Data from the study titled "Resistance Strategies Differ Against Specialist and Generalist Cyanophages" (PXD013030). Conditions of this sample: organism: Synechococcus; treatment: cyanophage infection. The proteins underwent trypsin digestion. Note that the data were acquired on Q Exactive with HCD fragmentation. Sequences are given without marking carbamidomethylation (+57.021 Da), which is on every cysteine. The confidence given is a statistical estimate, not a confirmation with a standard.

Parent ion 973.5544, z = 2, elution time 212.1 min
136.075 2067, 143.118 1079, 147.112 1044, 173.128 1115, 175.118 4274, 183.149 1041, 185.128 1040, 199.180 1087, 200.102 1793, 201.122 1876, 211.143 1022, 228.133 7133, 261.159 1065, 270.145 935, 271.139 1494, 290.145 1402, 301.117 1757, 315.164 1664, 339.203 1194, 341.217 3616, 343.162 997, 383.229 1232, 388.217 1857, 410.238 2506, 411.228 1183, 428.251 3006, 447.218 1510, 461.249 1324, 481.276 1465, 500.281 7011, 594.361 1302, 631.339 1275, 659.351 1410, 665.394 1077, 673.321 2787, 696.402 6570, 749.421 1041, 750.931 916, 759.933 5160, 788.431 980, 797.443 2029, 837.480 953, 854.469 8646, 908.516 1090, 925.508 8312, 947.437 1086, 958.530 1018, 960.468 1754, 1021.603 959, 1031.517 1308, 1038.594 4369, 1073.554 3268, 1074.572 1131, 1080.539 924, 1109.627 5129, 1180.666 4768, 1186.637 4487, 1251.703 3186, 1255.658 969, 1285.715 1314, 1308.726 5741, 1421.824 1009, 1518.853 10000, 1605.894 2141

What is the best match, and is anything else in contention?
LNLSPLGAAALAGTPVPIDR
How sure: near certain
Alternatives: none close

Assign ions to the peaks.
| m/z | ion |
|---|---|
| 173.128 | internal LS-CO |
| 175.118 | y1 |
| 183.149 | internal PL-CO |
| 185.128 | internal AL |
| 200.102 | internal GAA |
| 201.122 | internal LS |
| 211.143 | internal PL |
| 228.133 | b2 |
| 271.139 | internal GAAA |
| 290.145 | y2 |
| 315.164 | internal NLS |
| 339.203 | internal PLGA |
| 341.217 | b3 |
| 410.238 | b4-H2O |
| 428.251 | b4 |
| 481.276 | internal PLGAAA |
| 500.281 | y4 |
| 696.402 | y6 |
| 749.421 | b8-NH3 |
| 750.931 | y16-H2O++ |
| 759.933 | y16++ |
| 797.443 | y7 |
| 837.480 | b9 |
| 854.469 | y8 |
| 908.516 | b10 |
| 925.508 | y9 |
| 1021.603 | b11 |
| 1038.594 | y10 |
| 1109.627 | y11 |
| 1180.666 | y12 |
| 1251.703 | y13 |
| 1308.726 | y14 |
| 1518.853 | y16 |
| 1605.894 | y17 |

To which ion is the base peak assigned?
mz=1518.853; ion=y16; description=the last 16 residues (PLGAAALAGTPVPIDR), charge 1+

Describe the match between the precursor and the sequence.
Error -2.8 ppm vs. calculated m/z 973.5571.